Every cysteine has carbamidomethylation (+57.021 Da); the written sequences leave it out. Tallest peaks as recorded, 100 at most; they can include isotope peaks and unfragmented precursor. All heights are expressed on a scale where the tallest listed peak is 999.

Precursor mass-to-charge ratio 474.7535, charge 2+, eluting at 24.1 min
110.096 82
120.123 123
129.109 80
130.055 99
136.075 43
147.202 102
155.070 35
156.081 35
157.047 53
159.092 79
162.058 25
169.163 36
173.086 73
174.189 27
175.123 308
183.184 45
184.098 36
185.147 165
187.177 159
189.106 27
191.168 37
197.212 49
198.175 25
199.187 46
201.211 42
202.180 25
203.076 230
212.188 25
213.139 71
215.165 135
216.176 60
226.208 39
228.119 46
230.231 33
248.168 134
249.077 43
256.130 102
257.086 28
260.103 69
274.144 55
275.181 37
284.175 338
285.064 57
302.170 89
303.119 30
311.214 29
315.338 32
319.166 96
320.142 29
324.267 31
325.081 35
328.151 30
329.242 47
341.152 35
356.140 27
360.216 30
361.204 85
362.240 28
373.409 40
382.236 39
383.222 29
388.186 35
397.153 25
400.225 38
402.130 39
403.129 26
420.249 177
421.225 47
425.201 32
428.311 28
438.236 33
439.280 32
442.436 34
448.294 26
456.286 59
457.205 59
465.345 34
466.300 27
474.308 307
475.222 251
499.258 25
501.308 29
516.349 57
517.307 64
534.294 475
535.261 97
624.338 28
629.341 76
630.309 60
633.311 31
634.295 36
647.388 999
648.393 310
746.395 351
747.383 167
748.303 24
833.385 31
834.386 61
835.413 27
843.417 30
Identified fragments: y4 = 420.249; y5 +N = 534.294; b6 = 630.309; y3-NH3 = 302.170; a3 = 274.144
Matches:
* DSVLNTATK: 85%
* anything else: 15%
Modified residues: none
Chemical formula: C39H69N11O16
Theoretical neutral mass: 947.4924 Da
Observed mass: 947.492 Da

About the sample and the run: Conditions of this sample: run type: standard. Fragmentation method: HCD. Material: synthetic peptides.